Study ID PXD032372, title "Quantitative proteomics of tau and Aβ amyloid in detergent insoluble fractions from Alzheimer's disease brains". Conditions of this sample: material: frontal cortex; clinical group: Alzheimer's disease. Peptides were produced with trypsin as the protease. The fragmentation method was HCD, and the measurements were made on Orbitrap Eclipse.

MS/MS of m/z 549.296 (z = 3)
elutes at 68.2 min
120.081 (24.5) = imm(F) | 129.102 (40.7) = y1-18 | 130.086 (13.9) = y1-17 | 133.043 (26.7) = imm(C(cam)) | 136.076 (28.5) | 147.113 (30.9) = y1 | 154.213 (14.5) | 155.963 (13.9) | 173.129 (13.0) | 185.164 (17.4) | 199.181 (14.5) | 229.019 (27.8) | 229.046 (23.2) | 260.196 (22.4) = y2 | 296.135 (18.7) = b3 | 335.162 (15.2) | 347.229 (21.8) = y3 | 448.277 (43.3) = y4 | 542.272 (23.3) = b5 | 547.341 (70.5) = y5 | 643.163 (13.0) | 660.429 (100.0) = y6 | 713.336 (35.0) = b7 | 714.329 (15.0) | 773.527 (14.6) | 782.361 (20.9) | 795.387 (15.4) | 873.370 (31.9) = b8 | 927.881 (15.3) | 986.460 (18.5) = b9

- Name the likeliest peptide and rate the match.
  SAHFVGNC[Carbamidomethyl]LIVTSLK [0.99]